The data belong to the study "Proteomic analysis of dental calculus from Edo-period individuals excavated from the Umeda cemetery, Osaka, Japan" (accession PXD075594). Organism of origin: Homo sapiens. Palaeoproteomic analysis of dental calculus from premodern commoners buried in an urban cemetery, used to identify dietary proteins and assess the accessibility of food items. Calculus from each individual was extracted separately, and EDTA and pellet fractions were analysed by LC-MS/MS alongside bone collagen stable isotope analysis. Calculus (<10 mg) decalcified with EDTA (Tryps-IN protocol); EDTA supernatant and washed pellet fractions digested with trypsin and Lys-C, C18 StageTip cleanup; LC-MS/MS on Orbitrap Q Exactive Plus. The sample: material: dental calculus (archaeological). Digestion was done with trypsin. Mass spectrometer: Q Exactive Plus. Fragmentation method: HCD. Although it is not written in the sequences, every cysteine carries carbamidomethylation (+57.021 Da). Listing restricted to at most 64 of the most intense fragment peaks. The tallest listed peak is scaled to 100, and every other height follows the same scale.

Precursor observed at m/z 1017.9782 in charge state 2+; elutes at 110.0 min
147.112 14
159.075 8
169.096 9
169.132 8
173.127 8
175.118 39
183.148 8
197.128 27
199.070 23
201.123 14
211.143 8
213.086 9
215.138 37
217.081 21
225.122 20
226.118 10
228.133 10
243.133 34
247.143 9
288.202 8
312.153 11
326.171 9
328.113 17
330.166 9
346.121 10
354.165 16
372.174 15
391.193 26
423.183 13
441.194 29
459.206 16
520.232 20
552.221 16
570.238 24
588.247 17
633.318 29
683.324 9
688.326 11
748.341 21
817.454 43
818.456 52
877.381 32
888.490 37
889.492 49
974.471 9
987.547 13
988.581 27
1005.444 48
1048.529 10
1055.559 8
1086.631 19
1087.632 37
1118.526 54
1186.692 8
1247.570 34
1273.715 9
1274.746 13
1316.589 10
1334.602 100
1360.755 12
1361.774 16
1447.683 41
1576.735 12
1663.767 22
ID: ELESQ[Deamidated]ISELQEDLESER
Confidence: highly likely, 90%
Could also be: n/a
Modifications: deamidation on Q5
Chemical formula: C83H135N21O38
Calculated monoisotopic mass: 2033.9277 Da
Intensity explained: 60%
Bonds covered: 14 of 16
From protein: Myosin-9 (MYH9, P35579)
Taxon: Homo sapiens
Order not shown by the fragments: E1-L2, S15-E16
Marked peaks:
175.118	y1+
391.193	y3+
520.232	y4+
633.318	y5+
748.341	y6+
877.381	y7+
1005.444	y8+
1118.526	y9+
1247.570	y10+
1334.602	y11+
1447.683	y12+
1576.735	y13+
1663.767	y14+
243.133	b2+
372.174	b3+
459.206	b4+
588.247	b5+
1316.589	y11-H2O+
225.122	b2-H2O+
354.165	b3-H2O+
441.194	b4-H2O+
570.238	b5-H2O+
683.324	b6-H2O+
215.138	a2+
173.127	internal-IS-CO
199.070	internal-ES-H2O
201.123	internal-IS
217.081	internal-ES
312.153	internal-LES-H2O
328.113	internal-ESQ[Deamidated]-H2O
330.166	internal-LES
346.121	internal-ESQ[Deamidated]